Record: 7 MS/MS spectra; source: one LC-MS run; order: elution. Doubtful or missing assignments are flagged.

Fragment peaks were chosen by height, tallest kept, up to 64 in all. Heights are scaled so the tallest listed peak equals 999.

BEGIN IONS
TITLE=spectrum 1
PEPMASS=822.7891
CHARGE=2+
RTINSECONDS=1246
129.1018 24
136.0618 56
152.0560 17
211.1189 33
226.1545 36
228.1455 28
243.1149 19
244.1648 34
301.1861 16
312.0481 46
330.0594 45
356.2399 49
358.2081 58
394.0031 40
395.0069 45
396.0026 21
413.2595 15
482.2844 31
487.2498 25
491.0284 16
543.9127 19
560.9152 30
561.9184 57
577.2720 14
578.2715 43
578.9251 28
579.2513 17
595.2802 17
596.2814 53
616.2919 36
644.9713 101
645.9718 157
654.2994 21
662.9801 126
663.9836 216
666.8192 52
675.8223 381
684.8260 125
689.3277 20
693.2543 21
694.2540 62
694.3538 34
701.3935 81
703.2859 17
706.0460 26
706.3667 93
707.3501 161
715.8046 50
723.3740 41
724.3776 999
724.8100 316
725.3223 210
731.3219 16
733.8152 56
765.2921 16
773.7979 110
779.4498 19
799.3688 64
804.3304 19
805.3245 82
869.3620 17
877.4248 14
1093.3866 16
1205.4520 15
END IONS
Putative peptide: ARKGS(+79.97)S(+79.97)S(+79.97)DEEGGPK (90%)
Modified residues: phosphorylation on S5, phosphorylation on S6 and phosphorylation on S7 | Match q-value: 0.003
Ion assignments: 244.1648 is y2, 301.1861 is y3, 358.2081 is y4, 487.2498 is y5, 616.2919 is y6, 731.3219 is y7, 228.1455 is b2, 356.2399 is b3, 413.2595 is b4, 129.1018 is y1-H2O, 226.1545 is y2-H2O, 211.1189 is b2-NH3, 482.2844 is b5-H3PO4, 773.7979 is precursor-H3PO4^2+

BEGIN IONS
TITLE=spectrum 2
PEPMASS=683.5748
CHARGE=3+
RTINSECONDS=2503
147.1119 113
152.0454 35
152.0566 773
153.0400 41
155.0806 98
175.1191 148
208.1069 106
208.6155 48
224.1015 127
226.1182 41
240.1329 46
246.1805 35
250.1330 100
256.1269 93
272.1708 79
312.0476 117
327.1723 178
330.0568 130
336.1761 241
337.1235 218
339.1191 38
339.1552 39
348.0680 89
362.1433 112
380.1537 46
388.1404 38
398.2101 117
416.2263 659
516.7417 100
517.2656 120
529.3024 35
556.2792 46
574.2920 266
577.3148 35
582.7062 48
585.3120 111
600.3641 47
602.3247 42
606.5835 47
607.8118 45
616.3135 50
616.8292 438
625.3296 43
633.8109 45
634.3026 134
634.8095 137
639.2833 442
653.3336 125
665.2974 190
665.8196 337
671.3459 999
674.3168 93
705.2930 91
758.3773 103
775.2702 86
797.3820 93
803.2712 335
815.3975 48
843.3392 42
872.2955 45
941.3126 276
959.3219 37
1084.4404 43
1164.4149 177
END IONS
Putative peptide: S(+79.97)GDRSGYS(+79.97)S(+79.97)PGSPGTPGSR (45%); alternatively SGDRS(+79.97)GYS(+79.97)S(+79.97)PGSPGTPGSR (45%)
The doubt is over which residue is modified.
Ion assignments (best match): 175.1191 is y1, 416.2263 is y4, 208.6155 is y4^2+, 574.2920 is y6, 671.3459 is y7, 336.1761 is y7^2+, 758.3773 is y8, 815.3975 is y9, 803.2712 is b7, 398.2101 is y4-H2O, 250.1330 is y5-H2O^2+, 556.2792 is y6-H2O, 653.3336 is y7-H2O, 327.1723 is y7-H2O^2+, 797.3820 is y9-H2O, 705.2930 is b7-H3PO4, 872.2955 is b8-H3PO4, 775.2702 is a7, 155.0806 is PG internal, 256.1269 is PGT internal

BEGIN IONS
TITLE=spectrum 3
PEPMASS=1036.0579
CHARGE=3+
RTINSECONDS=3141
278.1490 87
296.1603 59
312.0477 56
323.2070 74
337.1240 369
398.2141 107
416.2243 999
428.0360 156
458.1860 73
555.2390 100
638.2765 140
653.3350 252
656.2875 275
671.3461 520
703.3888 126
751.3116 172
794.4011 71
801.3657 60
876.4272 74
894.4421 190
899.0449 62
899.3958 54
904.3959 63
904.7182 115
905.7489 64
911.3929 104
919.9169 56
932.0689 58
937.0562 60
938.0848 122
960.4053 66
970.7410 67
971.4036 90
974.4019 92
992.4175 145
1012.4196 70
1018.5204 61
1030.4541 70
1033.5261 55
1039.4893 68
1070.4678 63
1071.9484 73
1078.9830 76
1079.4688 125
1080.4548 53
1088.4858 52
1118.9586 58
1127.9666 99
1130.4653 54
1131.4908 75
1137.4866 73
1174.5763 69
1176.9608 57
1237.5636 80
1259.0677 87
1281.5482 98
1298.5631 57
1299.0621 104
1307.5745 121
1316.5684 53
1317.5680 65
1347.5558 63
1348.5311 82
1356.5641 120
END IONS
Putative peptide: TPPSSGEPPKSGDRS(+79.97)GYS(+79.97)S(+79.97)PGS(+79.97)PGTPGSR (25%); alternatively TPPSSGEPPKSGDRSGY(+79.97)S(+79.97)S(+79.97)PGS(+79.97)PGTPGSR (20%); alternatively TPPSSGEPPKSGDRS(+79.97)GY(+79.97)SS(+79.97)PGS(+79.97)PGTPGSR (10%)
The doubt is over which residue is modified.
Ion assignments (best match): 416.2243 is y4, 671.3461 is y7, 992.4175 is y10, 296.1603 is b3, 656.2875 is b7, 1237.5636 is b13, 398.2141 is y4-H2O, 653.3350 is y7-H2O, 894.4421 is y10-H3PO4, 974.4019 is y10-H2O, 1176.9608 is y22-H3PO4^2+, 278.1490 is b3-H2O, 638.2765 is b7-H2O, 323.2070 is PPK internal, 458.1860 is PSSGE internal, 555.2390 is PPSSGE internal

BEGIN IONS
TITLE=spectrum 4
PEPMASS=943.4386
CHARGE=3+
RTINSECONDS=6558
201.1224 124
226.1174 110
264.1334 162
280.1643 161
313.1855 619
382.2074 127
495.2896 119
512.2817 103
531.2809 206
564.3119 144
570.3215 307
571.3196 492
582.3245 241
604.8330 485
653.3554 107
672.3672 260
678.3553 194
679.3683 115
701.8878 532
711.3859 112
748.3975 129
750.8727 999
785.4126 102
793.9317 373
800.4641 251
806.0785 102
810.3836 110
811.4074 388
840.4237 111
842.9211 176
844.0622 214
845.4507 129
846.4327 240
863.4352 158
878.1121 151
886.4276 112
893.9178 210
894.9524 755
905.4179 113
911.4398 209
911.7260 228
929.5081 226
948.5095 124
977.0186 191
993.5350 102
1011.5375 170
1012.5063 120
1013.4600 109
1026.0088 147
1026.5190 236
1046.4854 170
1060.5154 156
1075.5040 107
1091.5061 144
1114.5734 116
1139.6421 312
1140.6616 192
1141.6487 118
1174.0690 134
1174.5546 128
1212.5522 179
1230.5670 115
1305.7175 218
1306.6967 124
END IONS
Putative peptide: LSPSKS(+79.97)PSLS(+79.97)PSPPS(+79.97)PLEKTPLGER (35%); alternatively LSPSKS(+79.97)PS(+79.97)LSPSPPS(+79.97)PLEKTPLGER (30%); alternatively LSPS(+79.97)KSPS(+79.97)LSPSPPS(+79.97)PLEKTPLGER (10%); alternatively LSPS(+79.97)KSPSLS(+79.97)PSPPS(+79.97)PLEKTPLGER (10%)
The doubt is over which residue is modified.
Ion assignments (best match): 571.3196 is y5, 672.3672 is y6, 800.4641 is y7, 929.5081 is y8, 1139.6421 is y10, 570.3215 is y10^2+, 750.8727 is y13^2+, 842.9211 is y15^2+, 201.1224 is b2, 604.8330 is y11-H3PO4^2+, 1305.7175 is y12-H3PO4, 653.3554 is y12-H3PO4^2+, 701.8878 is y13-H3PO4^2+, 793.9317 is y15-H3PO4^2+, 1026.0088 is y19-H3PO4^2+, 280.1643 is b3-H2O, 495.2896 is b5-H2O, 582.3245 is b6-H3PO4, 679.3683 is b7-H3PO4, 1046.4854 is b10-H3PO4, 1230.5670 is b12-H3PO4, 313.1855 is PSK internal, 1026.5190 is y19-H3PO4^2+ 13C

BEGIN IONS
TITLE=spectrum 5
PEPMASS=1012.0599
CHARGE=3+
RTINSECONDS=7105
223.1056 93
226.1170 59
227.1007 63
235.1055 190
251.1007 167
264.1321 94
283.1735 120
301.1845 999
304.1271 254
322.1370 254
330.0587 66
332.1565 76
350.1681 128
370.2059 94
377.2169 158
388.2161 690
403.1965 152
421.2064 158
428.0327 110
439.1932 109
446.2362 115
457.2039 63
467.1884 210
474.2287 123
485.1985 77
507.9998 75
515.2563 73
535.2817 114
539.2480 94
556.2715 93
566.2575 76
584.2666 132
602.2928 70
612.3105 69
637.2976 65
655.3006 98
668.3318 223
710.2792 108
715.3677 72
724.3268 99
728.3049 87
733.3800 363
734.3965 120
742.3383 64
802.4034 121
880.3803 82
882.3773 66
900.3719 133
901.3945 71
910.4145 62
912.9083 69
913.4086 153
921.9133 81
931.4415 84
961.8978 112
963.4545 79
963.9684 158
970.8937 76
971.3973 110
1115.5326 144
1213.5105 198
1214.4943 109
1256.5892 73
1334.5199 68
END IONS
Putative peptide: AYSYVASSS(+79.97)PPLS(+79.97)PSS(+79.97)PSES(+79.97)PTFSPGK (55%); alternatively AYSYVASSS(+79.97)PPLS(+79.97)PS(+79.97)SPSES(+79.97)PTFSPGK (10%); alternatively AYSYVASSS(+79.97)PPLSPS(+79.97)S(+79.97)PSES(+79.97)PTFSPGK (10%); alternatively AYSYVASS(+79.97)SPPLS(+79.97)PSS(+79.97)PSES(+79.97)PTFSPGK (10%)
The doubt is over which residue is modified.
Ion assignments (best match): 301.1845 is y3, 388.2161 is y4, 535.2817 is y5, 733.3800 is y7, 900.3719 is y8, 1213.5105 is y11, 235.1055 is b2, 322.1370 is b3, 485.1985 is b4, 584.2666 is b5, 655.3006 is b6, 742.3383 is b7, 283.1735 is y3-H2O, 370.2059 is y4-H2O, 715.3677 is y7-H2O, 802.4034 is y8-H3PO4, 882.3773 is y8-H2O, 931.4415 is y9-H3PO4, 1115.5326 is y11-H3PO4, 970.8937 is y18-H3PO4^2+, 304.1271 is b3-H2O, 467.1884 is b4-H2O, 566.2575 is b5-H2O, 637.2976 is b6-H2O, 724.3268 is b7-H2O, 457.2039 is a4, 556.2715 is a5, 223.1056 is YS-CO internal, 251.1007 is YS internal, 332.1565 is FSP internal, 350.1681 is SYV internal, 421.2064 is SYVA internal, 971.3973 is y18-H3PO4^2+ 13C

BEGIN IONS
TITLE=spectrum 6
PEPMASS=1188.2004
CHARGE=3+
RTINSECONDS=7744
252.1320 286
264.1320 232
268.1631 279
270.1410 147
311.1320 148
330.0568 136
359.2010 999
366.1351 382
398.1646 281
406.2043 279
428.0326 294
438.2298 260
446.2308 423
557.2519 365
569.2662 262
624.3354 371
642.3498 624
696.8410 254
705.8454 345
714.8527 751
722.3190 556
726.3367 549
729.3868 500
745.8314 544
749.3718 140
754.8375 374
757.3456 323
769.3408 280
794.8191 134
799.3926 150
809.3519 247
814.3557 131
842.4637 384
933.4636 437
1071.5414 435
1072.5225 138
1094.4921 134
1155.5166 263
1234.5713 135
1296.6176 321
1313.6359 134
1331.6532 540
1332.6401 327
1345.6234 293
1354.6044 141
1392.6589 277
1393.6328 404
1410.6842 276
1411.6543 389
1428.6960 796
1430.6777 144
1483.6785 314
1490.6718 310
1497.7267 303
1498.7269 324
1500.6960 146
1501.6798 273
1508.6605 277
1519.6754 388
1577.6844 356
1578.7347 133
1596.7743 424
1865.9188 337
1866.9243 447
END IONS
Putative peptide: SS(+79.97)PGLYTSPGQDSLQPTAVS(+79.97)PPYGGDISPVSPSR isolated at M+1 (40%); alternatively SSPGLYTS(+79.97)PGQDSLQPTAVS(+79.97)PPYGGDISPVSPSR isolated at M+1 (25%); alternatively S(+79.97)SPGLYTSPGQDSLQPTAVS(+79.97)PPYGGDISPVSPSR isolated at M+1 (10%); alternatively SSPGLYT(+79.97)SPGQDSLQPTAVS(+79.97)PPYGGDISPVSPSR isolated at M+1 (10%)
The doubt is over which residue is modified.
Ion assignments (best match): 359.2010 is y3, 446.2308 is y4, 642.3498 is y6, 729.3868 is y7, 842.4637 is y8, 1071.5414 is y11, 1331.6532 is y13, 1428.6960 is y14, 714.8527 is y14^2+, 624.3354 is y6-H2O, 1313.6359 is y13-H2O, 1410.6842 is y14-H2O, 1411.6543 is y14-NH3, 705.8454 is y14-H2O^2+, 1497.7267 is y15-H3PO4, 1577.6844 is y15-H2O, 749.3718 is y15-H3PO4^2+, 1596.7743 is y16-H3PO4, 1865.9188 is y19-H3PO4, 933.4636 is y19-H3PO4^2+, 1094.4921 is y21-NH3^2+, 311.1320 is b4-H3PO4, 1500.6960 is b15-H3PO4, 252.1320 is PTA-H2O internal, 268.1631 is PGL internal, 270.1410 is PTA internal, 398.1646 is PGQD internal, 1498.7269 is y15-H3PO4 13C, 1866.9243 is y19-H3PO4 13C

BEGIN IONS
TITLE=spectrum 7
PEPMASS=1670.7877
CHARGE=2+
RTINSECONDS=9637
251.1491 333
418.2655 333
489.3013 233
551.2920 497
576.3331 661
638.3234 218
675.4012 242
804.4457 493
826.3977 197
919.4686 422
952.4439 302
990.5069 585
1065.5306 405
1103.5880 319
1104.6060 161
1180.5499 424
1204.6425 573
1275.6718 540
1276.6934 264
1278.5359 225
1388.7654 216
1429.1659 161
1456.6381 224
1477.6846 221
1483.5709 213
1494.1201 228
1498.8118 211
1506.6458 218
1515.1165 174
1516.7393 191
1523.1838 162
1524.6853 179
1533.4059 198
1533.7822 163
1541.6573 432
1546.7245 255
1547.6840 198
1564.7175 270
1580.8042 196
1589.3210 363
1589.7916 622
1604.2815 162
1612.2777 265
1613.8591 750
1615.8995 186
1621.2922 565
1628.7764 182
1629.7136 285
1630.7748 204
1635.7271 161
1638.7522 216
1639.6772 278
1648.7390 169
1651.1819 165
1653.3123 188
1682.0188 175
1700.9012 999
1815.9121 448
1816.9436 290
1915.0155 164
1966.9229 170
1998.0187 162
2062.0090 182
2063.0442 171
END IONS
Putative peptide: HLSNVSSTGS(+79.97)IDM(+15.99)VDSPQLATLADEVSASLAK isolated at M+1 (80%); alternatively HLSNVSS(+79.97)TGSIDM(+15.99)VDSPQLATLADEVSASLAK isolated at M+1 (10%); alternatively HLSNVSST(+79.97)GSIDM(+15.99)VDSPQLATLADEVSASLAK isolated at M+1 (5%)
The doubt is over which residue is modified.
Ion assignments (best match): 418.2655 is y4, 489.3013 is y5, 576.3331 is y6, 675.4012 is y7, 804.4457 is y8, 919.4686 is y9, 990.5069 is y10, 1103.5880 is y11, 1204.6425 is y12, 1275.6718 is y13, 1388.7654 is y14, 1613.8591 is y16, 1700.9012 is y17, 1815.9121 is y18, 1915.0155 is y19, 2062.0090 is y20, 251.1491 is b2, 551.2920 is b5, 638.3234 is b6, 826.3977 is b8, 1278.5359 is b12, 1639.6772 is b15, 1498.8118 is y15-H2O, 952.4439 is b10-H3PO4, 1065.5306 is b11-H3PO4, 1180.5499 is b12-H3PO4, 1966.9229 is b19-H3PO4, 1621.2922 is precursor-H3PO4^2+

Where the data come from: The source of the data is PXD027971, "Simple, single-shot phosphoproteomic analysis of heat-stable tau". Species listed for the study: Macaca mulatta and Rattus norvegicus. Heat-stable (boiled, high salt, beta-mercaptoethanol) brain lysate; DTT or TCEP reduction, iodoacetamide alkylation, trypsin digestion, C18 desalting; total or TiO2-enriched phosphopeptides; nanoAcquity C18 140 min gradient, Q Exactive Plus, top-20 DDA HCD. Sample details: material: dorsolateral prefrontal cortex; time: 25.3 years of age; age group: aged; extract: heat-stable fraction, TiO2 phosphopeptide enrichment. Enzymatic digestion was performed using trypsin.